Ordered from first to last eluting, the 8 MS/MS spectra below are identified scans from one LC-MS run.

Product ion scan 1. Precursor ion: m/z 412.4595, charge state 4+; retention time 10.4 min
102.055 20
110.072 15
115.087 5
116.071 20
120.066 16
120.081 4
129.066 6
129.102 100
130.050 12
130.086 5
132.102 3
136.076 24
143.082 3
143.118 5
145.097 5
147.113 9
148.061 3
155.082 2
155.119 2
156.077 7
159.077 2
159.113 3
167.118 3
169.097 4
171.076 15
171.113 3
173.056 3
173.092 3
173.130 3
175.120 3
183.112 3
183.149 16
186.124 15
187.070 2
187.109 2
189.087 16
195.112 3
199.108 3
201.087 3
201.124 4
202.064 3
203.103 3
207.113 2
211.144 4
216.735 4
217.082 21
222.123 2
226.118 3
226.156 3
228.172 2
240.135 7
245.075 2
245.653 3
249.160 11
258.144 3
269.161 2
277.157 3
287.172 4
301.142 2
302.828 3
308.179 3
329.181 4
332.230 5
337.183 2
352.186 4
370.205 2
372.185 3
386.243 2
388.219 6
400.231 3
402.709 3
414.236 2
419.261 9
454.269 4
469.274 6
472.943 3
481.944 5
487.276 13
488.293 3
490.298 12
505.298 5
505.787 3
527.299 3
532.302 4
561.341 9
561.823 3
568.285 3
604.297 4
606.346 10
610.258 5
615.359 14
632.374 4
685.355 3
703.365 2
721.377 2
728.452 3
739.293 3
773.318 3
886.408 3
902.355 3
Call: LYASHGAADEAAASGKK 0.99
Chemical formula: C70H111N21O25; Explained intensity: 36%; Bonds covered: 8 of 16
Ion assignments: y1 at 147.113, y3 at 332.230, y4 at 419.261, y5 at 490.298, y5^2+ at 245.653, y6 at 561.341, y7 at 632.374, b2 at 277.157, b9 at 886.408, y1-18 at 129.102, y1-17 at 130.086, y7-17^2+ at 308.179, a2 at 249.160, imm(E) at 102.055, imm(H) at 110.072, imm(Y) at 136.076

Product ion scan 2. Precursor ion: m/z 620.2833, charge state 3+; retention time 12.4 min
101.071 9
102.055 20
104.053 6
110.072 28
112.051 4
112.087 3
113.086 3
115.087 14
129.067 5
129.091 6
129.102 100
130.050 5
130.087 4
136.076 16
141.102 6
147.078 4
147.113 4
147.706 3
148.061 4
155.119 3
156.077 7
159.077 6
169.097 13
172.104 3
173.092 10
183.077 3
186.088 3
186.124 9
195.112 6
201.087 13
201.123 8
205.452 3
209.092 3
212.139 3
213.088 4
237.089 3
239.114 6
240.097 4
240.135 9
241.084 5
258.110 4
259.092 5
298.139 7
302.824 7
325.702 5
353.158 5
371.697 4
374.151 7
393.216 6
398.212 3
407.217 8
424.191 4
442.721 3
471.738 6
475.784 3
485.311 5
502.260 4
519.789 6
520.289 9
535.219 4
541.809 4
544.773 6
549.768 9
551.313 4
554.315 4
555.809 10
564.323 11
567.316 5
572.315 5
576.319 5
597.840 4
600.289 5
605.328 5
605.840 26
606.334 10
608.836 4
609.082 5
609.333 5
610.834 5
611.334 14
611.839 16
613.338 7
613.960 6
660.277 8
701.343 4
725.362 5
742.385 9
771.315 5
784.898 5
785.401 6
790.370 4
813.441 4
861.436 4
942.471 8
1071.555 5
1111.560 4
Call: KRQAEEAEEQANTHMS 0.90
Chemical formula: C73H119N25O30S; Explained intensity: 20%; Bonds covered: 7 of 15
Ion assignments: y2 at 237.089, y3 at 374.151, y6 at 660.277, b5 at 613.338, b6 at 742.385, b6^2+ at 371.697, b7^2+ at 407.217, b8 at 942.471, b8^2+ at 471.738, b10^2+ at 600.289, y7-17 at 771.315, b6-17 at 725.362, b7-18^2+ at 398.212, imm(Q) at 101.071, imm(E) at 102.055, imm(M) at 104.053, imm(H) at 110.072, imm(R-17) at 112.087

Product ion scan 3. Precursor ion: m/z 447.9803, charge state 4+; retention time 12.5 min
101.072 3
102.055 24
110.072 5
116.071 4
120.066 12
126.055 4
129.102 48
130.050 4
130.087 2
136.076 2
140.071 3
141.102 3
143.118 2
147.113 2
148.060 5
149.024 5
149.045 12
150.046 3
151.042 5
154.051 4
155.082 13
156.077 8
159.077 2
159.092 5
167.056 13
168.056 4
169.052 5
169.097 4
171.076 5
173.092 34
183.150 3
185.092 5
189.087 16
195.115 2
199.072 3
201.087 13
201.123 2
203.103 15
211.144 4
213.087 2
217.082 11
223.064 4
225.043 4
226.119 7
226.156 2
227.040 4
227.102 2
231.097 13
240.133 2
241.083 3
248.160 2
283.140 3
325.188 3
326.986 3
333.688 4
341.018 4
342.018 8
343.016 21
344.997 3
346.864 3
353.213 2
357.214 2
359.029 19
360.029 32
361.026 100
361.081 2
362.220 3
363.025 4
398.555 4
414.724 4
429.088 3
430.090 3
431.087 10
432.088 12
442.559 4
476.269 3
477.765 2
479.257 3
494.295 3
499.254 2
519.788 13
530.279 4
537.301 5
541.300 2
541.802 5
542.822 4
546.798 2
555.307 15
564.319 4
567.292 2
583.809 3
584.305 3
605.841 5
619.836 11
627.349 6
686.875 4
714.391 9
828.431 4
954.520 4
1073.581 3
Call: AESEGNKPSADKVKEVT 0.90
Chemical formula: C74H125N21O30; Explained intensity: 14%; Bonds covered: 5 of 16
Ion assignments: y1 at 120.066, y4 at 476.269, y10 at 1073.581, y10^2+ at 537.301, y13^2+ at 686.875, y15^3+ at 530.279, b2 at 201.087, y1-18 at 102.055, y2-18 at 201.123, a2 at 173.092

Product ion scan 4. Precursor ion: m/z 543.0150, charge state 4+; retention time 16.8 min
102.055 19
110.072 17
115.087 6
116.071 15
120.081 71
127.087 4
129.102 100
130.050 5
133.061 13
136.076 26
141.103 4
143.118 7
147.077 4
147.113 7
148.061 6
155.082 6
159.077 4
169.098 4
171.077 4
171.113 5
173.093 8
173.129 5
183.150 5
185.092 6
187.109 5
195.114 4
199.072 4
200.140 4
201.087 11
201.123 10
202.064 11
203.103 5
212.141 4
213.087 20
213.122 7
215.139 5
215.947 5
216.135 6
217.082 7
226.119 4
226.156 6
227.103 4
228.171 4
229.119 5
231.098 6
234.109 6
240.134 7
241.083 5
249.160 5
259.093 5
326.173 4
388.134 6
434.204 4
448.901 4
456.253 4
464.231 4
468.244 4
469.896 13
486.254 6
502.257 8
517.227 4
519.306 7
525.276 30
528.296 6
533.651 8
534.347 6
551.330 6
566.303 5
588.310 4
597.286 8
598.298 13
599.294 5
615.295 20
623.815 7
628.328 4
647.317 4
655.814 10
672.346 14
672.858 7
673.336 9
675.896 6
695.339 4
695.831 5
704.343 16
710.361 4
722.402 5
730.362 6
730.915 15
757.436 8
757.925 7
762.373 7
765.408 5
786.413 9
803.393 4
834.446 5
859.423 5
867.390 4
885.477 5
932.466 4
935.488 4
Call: KVEEEFPDLSKHNNHM[Oxidation]AK 0.90
Chemical formula: C93H145N27O31S; Explained intensity: 45%; Bonds covered: 8 of 17
Ion assignments: y1 at 147.113, y7 at 867.390, y7^2+ at 434.204, y10^2+ at 598.298, y11^2+ at 655.814, y12^2+ at 704.343, y12^3+ at 469.896, b2 at 228.171, b4 at 486.254, b5 at 615.295, b6 at 762.373, b7 at 859.423, y1-18 at 129.102, y2-18 at 200.140, y2-17 at 201.123, y7-64 at 803.393, y10-64^2+ at 566.303, y11-64^2+ at 623.815, y11-17^2+ at 647.317, y12-64^2+ at 672.346, y12-18^2+ at 695.339, y12-17^2+ at 695.831, b4-18 at 468.244, b5-18 at 597.286, internal-PDL at 326.173, internal-EEE at 388.134, imm(E) at 102.055, imm(H) at 110.072, imm(F) at 120.081

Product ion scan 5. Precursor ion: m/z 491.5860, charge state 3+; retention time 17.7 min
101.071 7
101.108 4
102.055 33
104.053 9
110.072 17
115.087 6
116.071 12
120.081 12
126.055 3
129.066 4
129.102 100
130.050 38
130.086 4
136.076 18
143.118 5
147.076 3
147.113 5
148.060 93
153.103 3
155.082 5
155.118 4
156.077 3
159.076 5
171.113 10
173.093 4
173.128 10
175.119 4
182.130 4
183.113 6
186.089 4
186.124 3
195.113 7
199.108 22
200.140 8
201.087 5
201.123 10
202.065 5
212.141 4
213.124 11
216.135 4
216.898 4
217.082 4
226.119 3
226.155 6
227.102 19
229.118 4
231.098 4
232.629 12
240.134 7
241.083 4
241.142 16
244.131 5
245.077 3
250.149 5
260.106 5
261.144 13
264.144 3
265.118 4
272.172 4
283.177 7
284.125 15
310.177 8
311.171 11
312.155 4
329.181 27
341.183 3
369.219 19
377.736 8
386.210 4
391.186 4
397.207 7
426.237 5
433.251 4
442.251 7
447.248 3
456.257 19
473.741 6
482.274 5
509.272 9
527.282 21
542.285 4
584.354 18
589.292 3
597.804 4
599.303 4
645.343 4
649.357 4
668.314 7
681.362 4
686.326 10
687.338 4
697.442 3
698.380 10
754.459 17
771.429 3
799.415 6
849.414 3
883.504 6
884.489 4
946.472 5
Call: KAEPTPGKMQGSLE 0.99
Chemical formula: C62H105N17O22S; Explained intensity: 34%; Bonds covered: 8 of 13
Ion assignments: y1 at 148.060, y2 at 261.144, y8 at 849.414, y9 at 946.472, y9^2+ at 473.741, b2 at 200.140, b3 at 329.181, b4 at 426.237, b5 at 527.282, b5^2+ at 264.144, b7 at 681.362, b7^2+ at 341.183, y1-18 at 130.050, b2-18 at 182.130, b2-17 at 183.113, b3-18 at 311.171, b3-17 at 312.155, b5-18 at 509.272, b12-18^2+ at 597.804, a1 at 101.108, internal-PGK at 283.177, imm(Q) at 101.071, imm(E) at 102.055, imm(M) at 104.053

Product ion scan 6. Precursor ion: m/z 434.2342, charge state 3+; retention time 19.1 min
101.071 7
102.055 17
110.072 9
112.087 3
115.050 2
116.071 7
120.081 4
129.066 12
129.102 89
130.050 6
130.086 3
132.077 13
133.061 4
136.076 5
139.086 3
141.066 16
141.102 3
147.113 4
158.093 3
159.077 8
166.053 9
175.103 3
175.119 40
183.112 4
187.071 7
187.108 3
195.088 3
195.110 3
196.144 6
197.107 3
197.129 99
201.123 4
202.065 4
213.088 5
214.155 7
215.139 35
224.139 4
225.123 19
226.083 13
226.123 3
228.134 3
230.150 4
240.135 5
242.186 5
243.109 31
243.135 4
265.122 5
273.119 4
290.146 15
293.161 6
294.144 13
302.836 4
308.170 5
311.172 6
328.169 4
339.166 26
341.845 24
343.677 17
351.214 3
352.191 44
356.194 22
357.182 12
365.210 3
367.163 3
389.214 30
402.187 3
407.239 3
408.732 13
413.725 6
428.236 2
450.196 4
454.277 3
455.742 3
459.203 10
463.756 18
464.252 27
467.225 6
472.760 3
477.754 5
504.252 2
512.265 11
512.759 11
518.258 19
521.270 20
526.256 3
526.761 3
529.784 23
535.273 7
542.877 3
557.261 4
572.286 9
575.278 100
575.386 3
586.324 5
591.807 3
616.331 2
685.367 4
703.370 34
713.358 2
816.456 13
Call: ELNQIKGEVDR 0.99
Chemical formula: C54H93N17O20; Explained intensity: 55%; Bonds covered: 10 of 10
Ion assignments: y1 at 175.119, y2 at 290.146, y3 at 389.214, y3^2+ at 195.110, y4 at 518.258, y5 at 575.278, y6 at 703.370, y6^2+ at 352.191, y7 at 816.456, y7^2+ at 408.732, y8^2+ at 472.760, y9^2+ at 529.784, y10^2+ at 586.324, b2 at 243.135, b3 at 357.182, y1-17 at 158.093, y2-17 at 273.119, y5-18 at 557.261, y6-18 at 685.367, y6-17^2+ at 343.677, y8-18^2+ at 463.756, y8-17^2+ at 464.252, y9-17^2+ at 521.270, b2-18 at 225.123, b3-18 at 339.166, b4-18 at 467.225, a1 at 102.055, a2 at 215.139, internal-GE-28 at 159.077, internal-GE at 187.071, internal-LN at 228.134, internal-IK at 242.186, internal-NQ at 243.109, internal-LNQ at 356.194, imm(Q) at 101.071, imm(R-17) at 112.087

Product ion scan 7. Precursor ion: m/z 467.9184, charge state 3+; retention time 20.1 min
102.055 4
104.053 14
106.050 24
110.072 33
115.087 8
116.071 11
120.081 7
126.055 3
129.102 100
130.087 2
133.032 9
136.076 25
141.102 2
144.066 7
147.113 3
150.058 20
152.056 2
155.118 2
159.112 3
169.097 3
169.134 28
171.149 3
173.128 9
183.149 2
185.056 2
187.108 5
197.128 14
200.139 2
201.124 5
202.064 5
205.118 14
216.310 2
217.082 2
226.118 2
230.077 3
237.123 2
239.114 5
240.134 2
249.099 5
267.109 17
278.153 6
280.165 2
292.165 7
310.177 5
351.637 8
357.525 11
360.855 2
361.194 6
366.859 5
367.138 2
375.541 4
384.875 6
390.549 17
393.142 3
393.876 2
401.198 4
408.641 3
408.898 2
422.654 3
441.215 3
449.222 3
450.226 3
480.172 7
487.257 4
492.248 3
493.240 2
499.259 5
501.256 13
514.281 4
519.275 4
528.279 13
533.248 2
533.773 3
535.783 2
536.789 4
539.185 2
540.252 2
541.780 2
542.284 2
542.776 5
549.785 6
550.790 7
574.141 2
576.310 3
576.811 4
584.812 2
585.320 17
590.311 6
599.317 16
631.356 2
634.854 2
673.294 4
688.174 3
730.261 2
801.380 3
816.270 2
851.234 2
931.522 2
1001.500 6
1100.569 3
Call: HEKYDKSLPVVS 0.99
Chemical formula: C63H100N16O20; Explained intensity: 28%; Bonds covered: 7 of 11
Ion assignments: y1 at 106.050, y2 at 205.118, b2 at 267.109, b5 at 673.294, b6^2+ at 401.198, b8 at 1001.500, b8^2+ at 501.256, b9^2+ at 549.785, b10^2+ at 599.317, y2-18 at 187.108, b2-18 at 249.099, b4-18 at 540.252, b8-18^2+ at 492.248, b10-18^2+ at 590.311, a2 at 239.114, imm(E) at 102.055, imm(H) at 110.072, imm(Y) at 136.076

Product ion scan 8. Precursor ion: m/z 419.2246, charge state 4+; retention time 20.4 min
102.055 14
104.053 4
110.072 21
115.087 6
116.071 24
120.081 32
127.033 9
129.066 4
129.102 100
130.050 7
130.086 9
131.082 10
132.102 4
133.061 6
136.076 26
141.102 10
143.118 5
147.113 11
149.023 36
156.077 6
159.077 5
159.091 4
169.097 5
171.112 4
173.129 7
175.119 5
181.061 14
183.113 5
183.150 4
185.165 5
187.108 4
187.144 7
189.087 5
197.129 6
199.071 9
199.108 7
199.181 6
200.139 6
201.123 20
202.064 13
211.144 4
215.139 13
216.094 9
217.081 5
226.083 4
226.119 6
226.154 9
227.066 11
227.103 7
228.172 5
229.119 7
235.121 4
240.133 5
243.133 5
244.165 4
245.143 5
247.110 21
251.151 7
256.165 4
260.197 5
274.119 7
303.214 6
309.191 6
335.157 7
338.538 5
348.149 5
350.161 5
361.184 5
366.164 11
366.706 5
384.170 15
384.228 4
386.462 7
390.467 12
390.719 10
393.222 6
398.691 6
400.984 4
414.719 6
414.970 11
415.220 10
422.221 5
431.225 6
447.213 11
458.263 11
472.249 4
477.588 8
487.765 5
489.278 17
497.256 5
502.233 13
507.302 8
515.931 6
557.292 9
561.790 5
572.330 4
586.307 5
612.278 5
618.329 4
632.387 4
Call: DWRKNIEDKADRK 0.90
Chemical formula: C71H116N24O23; Explained intensity: 29%; Bonds covered: 10 of 12
Ion assignments: y1 at 147.113, y2 at 303.214, y4 at 489.278, y4^2+ at 245.143, y5^2+ at 309.191, y6^2+ at 366.706, y7^2+ at 431.225, y8^2+ at 487.765, y11^3+ at 458.263, y12^4+ at 390.467, b4 at 586.307, y1-18 at 129.102, y1-17 at 130.086, y4-17 at 472.249, y7-18^2+ at 422.221, a2 at 274.119, precursor-18^4+ at 414.719, precursor-17^4+ at 414.970, imm(E) at 102.055, imm(W) at 159.091, y12^4+ 13C at 390.719, precursor-17^4+ 13C at 415.220

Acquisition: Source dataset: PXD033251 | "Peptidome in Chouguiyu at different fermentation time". The origin of the sample is Siniperca chuatsi. The study profiles the peptidome of Chouguiyu, a traditional fermented mandarin fish, after 0, 4 and 8 days of fermentation, with three samples per time point. It aims to identify ACE inhibitory peptides, their precursor proteins, and the microbes whose proteases may form them. Sample details: material: fermented fish (Chouguiyu); treatment: spontaneous fermentation; time: 8 days fermentation; extract: peptide extract (0.01 M HCl, ethanol deproteinised). The spectra come from peptides that were not subjected to protease digestion. Fragmentation by HCD; spectra measured on Q Exactive HF.